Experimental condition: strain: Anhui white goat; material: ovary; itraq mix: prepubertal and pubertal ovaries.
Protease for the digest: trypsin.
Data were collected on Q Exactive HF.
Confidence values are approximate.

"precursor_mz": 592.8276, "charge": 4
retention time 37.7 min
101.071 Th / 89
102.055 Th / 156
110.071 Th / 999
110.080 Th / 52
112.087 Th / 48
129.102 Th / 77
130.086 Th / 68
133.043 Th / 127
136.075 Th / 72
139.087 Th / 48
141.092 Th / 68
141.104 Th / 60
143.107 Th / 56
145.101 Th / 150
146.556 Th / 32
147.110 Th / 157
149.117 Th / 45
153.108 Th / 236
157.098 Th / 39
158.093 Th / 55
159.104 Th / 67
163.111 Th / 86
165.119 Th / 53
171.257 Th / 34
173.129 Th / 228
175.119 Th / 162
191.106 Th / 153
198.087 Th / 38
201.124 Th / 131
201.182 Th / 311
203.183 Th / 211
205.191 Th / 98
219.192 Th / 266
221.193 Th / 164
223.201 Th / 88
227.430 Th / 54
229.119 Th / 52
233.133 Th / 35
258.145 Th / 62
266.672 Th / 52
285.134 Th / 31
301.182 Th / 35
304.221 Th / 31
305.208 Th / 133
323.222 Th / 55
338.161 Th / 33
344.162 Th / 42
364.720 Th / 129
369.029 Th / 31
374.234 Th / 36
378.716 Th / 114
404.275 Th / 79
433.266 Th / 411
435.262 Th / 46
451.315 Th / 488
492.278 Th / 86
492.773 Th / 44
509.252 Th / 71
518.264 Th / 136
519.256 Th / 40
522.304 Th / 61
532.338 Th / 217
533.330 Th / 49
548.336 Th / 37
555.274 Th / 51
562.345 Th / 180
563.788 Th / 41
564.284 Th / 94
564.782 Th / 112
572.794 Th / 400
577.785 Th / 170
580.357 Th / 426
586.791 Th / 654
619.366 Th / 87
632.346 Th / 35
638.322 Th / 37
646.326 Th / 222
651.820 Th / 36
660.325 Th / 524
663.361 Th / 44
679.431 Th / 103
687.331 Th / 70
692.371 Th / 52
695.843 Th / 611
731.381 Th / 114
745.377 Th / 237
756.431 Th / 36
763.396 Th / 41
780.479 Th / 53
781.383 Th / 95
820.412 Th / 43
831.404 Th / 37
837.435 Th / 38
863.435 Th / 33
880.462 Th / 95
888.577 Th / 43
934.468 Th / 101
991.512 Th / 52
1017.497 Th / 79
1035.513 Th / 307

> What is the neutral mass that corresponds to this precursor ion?
From (m/z − 1.00728) × 4 we get 2367.281 Da.

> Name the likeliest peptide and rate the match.
[iTRAQ8plex]-QVC[Carbamidomethyl]AGNTHFAVVTVEK[iTRAQ8plex] (firm, 99%)

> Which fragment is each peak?
imm Q (101.071), imm E (102.055), imm H (110.071), imm C(cam) (133.043), int. VT-CO (173.129), int. VT (201.124), int. VE (229.119), int. HF (285.134), b1 (433.266), y1 (451.315), b2 (532.338), y2-H2O (562.345), b8-H2O++ (577.785), y2 (580.357), b8++ (586.791), b9-NH3++ (651.820), b9++ (660.325), y3 (679.431), b10-NH3++ (687.331), b3 (692.371), b10++ (695.843), b11++ (745.377), b4 (763.396), y4 (780.479), b6 (934.468), b7-H2O (1017.497), b7 (1035.513)
Further peaks fit a co-eluting peptide: [iTRAQ8plex]-VSGDIFSR, charge 2, m/z 592.83; its peaks: y1 (175.119), y4 (522.304), b3 (548.336), b4 (663.361), y7 (781.383)